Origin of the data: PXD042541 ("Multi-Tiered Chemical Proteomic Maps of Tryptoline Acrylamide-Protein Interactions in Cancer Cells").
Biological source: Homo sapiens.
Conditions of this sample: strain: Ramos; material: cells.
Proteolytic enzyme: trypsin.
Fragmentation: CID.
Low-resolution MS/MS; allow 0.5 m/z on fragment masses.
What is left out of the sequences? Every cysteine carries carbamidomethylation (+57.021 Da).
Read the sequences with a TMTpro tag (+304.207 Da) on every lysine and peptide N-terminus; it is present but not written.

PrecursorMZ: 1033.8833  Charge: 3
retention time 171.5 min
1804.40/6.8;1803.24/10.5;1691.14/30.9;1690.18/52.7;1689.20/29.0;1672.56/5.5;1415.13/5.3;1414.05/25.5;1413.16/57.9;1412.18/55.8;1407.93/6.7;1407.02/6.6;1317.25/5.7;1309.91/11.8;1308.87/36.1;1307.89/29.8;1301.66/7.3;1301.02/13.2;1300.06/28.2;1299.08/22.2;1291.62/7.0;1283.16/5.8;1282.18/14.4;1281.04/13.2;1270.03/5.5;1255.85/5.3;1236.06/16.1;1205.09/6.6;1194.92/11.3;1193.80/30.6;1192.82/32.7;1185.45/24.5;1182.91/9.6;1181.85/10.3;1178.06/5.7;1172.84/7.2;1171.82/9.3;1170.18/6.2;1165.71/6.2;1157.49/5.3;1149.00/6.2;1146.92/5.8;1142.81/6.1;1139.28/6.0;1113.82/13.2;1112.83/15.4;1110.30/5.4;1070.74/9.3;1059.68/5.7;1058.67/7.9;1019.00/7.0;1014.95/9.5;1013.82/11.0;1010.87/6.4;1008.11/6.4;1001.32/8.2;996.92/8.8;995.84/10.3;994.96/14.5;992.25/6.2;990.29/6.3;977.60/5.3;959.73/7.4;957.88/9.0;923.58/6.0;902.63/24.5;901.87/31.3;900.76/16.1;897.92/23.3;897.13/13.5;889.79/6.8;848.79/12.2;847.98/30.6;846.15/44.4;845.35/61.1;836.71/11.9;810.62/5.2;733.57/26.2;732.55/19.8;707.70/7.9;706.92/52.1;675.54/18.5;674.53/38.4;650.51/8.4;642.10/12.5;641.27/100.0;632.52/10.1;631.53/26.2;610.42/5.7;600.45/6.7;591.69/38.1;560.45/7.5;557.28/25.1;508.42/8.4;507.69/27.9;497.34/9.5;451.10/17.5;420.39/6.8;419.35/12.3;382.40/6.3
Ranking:
- AALNPEIVSVIPNAVDPTDFTPDPFR (0.99)
Modified residues: only the fixed ones
Molecular formula: C135[13C]7H220N32[15N]2O43
Monoisotopic mass: 3098.6249 Da
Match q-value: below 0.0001
Species: Homo sapiens
Measured neutral mass: 3098.628 Da
Residues whose order the peaks leave open: A1-L3, P5-E6, S9-V10, P12-A14, P17-F20, P22-D23, P24-R26
Assignments: y3 (419.35), b6++ (451.10), b7++ (507.69), b8++ (557.28), b3 (560.45), y5 (631.53), y5 M+1 (632.52), b4 (674.53), b4 M+1 (675.54), b11++ (706.92), y6 (732.55), y15++ (845.35), b14++ (847.98), b15++ (897.13), b6 (900.76), y16++ (901.87), y8-NH3 (977.60), b7 (1013.82), b8 (1112.83), b8 M+1 (1113.82), b9-H2O (1181.85), y10 (1192.82), y10 M+1 (1193.80), b10-H2O (1281.04), b10 (1299.08), y11 (1307.89), y12 (1407.02), y12 M+1 (1407.93), b11 (1412.18), b11 M+1 (1413.16), y15 (1689.20)